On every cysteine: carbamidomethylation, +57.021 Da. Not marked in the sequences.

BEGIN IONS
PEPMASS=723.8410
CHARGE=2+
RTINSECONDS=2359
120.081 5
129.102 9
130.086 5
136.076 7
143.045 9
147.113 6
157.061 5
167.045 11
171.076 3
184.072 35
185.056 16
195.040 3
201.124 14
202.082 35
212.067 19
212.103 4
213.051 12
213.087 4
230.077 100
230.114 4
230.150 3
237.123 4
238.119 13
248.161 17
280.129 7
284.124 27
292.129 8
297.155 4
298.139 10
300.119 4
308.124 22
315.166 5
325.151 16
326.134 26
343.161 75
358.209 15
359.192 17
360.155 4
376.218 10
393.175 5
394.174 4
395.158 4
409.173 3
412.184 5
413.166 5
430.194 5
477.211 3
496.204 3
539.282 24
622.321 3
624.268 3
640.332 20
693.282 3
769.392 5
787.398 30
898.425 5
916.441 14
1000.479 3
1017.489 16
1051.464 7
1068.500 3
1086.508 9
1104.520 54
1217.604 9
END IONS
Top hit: NDISTEFTYQTK
Probability: 99%
Lower-ranked matches: none in contention
Mods: none; Molecular formula: C63H95N15O24; Explained intensity: 74%; Bond coverage: 10 of 11; Protein match: Ribokinase (RBKS, Q9H477); Organism: Homo sapiens; Observed mass: 1445.667 Da; Stretches of unproven order: N1-D2
Peaks accounted for:
y1 147.113
y2 248.161
y3 376.218
y4 539.282
y5 640.332
y6 787.398
y7 916.441
y8 1017.489
y9 1104.520
y10 1217.604
b2 230.077
b3 343.161
b4 430.194
y1-H2O 129.102
y1-NH3 130.086
y2-H2O 230.150
y3-H2O 358.209
y3-NH3 359.192
y5-H2O 622.321
y6-H2O 769.392
y7-H2O 898.425
y9-H2O 1086.508
b2-H2O 212.067
b2-NH3 213.051
b3-H2O 325.151
b3-NH3 326.134
b4-H2O 412.184
b4-NH3 413.166
a2 202.082
a3 315.166
int. IS 201.124
int. QT-H2O 212.103
int. QT 230.114
int. YQ 292.129
int. TYQ 393.175
imm(F) 120.081
imm(Y) 136.076

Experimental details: The sample was obtained from Homo sapiens. For these spectra the fragmentation method was HCD.